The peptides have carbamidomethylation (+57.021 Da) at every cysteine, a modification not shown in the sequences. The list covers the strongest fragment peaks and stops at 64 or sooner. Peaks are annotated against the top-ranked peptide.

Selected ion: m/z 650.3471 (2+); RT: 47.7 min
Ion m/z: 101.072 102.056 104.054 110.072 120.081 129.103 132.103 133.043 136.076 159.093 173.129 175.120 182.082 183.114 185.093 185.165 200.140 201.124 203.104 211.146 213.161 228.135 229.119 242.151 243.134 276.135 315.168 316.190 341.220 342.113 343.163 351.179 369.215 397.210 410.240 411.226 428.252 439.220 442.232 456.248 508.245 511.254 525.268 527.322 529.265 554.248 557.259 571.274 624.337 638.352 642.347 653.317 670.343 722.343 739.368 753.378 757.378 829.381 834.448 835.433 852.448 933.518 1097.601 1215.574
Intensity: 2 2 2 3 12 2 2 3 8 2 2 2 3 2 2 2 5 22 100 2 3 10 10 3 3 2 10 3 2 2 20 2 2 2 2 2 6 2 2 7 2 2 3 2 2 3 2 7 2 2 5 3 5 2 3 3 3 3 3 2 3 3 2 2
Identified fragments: 185.093 y_2-H2O | 200.140 int(LN-CO) | 201.124 a_2 | 203.104 y_2 | 211.146 int(LP) | 228.135 int(LN) | 229.119 b_2 | 315.168 a_3 | 316.190 y_3 | 341.220 int(LNL) | 343.163 b_3 | 428.252 a_4 | 439.220 b_4-NH3 | 442.232 int(NLDV) | 456.248 b_4 | 554.248 b_5-NH3 | 571.274 b_5 | 642.347 a_6 | 653.317 b_6-NH3 | 670.343 b_6 | 739.368 b_7-H2O | 757.378 b_7 | 852.448 b_8-H2O
Interpretation: DLNLDVSINLPS (very high, 99%)
Modified residues: none; Formula: C56H94N14O21; Calculated monoisotopic mass: 1298.6718 Da; Error: +6.0 ppm; Cleavages seen: 8 of 11; Protein match: Complement C3 (C3, A0A9L0RG95); Protein's organism: Equus caballus; Neutral mass: 1298.680 Da; Stretches of unproven order: D1-L2, I8-N9, P11-S12

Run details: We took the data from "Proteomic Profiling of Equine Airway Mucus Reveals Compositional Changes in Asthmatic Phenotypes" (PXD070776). Sample source (organism): Equus caballus. The sample: material: airway mucus from bronchoalveolar lavage fluid; extract: Alcian Blue precipitated mucus pellet, FASP tryptic digest. Cleaved with trypsin. Fragmentation: HCD; instrument: Q Exactive HF.